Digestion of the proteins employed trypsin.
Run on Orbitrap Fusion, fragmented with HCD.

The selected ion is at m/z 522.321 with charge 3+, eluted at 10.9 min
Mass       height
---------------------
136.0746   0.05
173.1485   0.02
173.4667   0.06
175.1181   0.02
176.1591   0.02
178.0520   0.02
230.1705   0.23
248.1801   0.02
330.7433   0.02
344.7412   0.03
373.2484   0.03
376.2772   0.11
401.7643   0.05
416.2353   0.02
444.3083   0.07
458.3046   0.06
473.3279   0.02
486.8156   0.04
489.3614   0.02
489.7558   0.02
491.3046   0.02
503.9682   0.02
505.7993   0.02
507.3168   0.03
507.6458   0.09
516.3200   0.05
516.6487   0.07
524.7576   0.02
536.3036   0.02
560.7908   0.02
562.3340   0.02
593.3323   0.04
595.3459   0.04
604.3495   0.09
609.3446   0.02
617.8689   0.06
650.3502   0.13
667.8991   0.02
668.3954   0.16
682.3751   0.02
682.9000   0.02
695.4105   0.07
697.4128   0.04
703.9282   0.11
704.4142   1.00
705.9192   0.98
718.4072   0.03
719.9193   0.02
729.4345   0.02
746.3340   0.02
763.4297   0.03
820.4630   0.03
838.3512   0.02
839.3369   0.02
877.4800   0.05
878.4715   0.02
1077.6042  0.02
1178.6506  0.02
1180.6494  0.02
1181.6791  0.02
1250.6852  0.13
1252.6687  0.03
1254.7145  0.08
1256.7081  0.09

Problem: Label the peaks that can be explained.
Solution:
ion	m/z
cleaved tag	230.1705
b(2)^2	344.7412
b(3)^2	373.2484
y(1)	376.2772
b(4)^2	401.7643
b(5)^2	458.3046
b(6)^2	486.8156
parent-H2O^3	516.3200
parent-NH3^3	516.6487
y(2)	536.3036
y(3)	593.3323
b(8)^2	595.3459
y(8)^2	617.8689
y(4)	650.3502
y(5)	763.4297
y(6)	820.4630
y(7)	877.4800

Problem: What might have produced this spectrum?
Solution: [+229.1629]-TK[+229.1629]GGLGGC[+57.0215]K[+229.1629] (prob. 0.99)